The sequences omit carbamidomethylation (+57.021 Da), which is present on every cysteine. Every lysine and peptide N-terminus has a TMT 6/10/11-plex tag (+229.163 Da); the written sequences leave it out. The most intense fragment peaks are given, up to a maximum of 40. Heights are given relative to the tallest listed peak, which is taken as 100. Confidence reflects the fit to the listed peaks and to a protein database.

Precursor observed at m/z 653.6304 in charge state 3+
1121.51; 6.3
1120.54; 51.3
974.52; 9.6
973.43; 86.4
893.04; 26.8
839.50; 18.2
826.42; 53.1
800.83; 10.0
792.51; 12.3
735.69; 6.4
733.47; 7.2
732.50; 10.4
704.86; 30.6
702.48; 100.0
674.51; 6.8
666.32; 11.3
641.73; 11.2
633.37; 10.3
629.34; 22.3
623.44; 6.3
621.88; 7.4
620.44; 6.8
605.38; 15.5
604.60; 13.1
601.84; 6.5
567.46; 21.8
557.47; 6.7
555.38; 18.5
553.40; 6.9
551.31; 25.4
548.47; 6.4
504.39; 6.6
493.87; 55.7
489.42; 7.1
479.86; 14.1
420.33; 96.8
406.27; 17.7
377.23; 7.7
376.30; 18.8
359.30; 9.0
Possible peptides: {"EPVFHFFCDTCDR": "almost certain"}
Modifications: only the fixed ones | Formula: C84[13C]4H124N21[15N]O25S2 | Explained intensity: 77% | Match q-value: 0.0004 | From protein: FMR1-interacting protein NUFIP1 (NUFIP1, Q9UHK0) | Location: 169-181 | Residues whose order the peaks leave open: P2-V3, T10-D12
Peak assignments: {"b1+": 359.30, "b5++ or y9+++": 420.33, "b6++": 493.87, "y4+": 551.31, "b3+": 555.38, "b7++": 567.46, "y9-H2O++": 620.44, "y9++": 629.34, "y5+": 666.32, "a4+": 674.51, "b4+": 702.48, "b9++": 704.86, "y12++": 800.83, "y6+": 826.42, "b5+": 839.50, "b12++": 893.04, "y7+": 973.43, "y7+ isotope": 974.52, "y8+": 1120.54, "y8+ isotope": 1121.51}

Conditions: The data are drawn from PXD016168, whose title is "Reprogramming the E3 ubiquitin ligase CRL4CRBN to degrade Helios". Sample source (organism): Homo sapiens. Sample conditions: run type: fraction series; strain: Jurkat; material: cells; health: T-cell acute lymphoblastic leukemia cell line; time: 4 hours; tmt channels: vehicle (DMSO) x3, ALV1 1 µM, ALV2 1 µM; fraction: 12. The protease used was trypsin. Precursors were fragmented using CID; instrument: Orbitrap Fusion Lumos. Fragment tolerance: 0.5 m/z.